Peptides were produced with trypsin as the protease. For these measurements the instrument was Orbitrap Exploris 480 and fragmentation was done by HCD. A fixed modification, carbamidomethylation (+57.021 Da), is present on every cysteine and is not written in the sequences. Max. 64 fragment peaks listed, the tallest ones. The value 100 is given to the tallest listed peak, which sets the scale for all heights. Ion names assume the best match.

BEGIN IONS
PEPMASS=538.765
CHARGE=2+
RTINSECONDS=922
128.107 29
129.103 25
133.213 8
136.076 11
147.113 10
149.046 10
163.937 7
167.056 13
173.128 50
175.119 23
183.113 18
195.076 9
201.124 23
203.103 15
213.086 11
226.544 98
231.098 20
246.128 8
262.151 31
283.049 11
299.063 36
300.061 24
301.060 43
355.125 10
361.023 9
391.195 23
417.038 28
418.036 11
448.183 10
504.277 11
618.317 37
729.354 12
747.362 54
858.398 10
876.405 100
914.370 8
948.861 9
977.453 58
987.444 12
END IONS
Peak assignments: 173.128 a2, 175.119 y1, 183.113 b2-H2O, 201.124 b2, 203.103 int. TE-CO, 213.086 int. TE-H2O, 231.098 int. TE, 262.151 y2, 391.195 y3, 504.277 y4, 618.317 y5, 729.354 y6-H2O, 747.362 y6, 858.398 y7-H2O, 876.405 y7, 977.453 y8
ID: VTEENIESR, 55% or SLEENLESR, 45%
The fragments do not clearly separate these candidates.
Precursor neutral mass: 1075.515 Da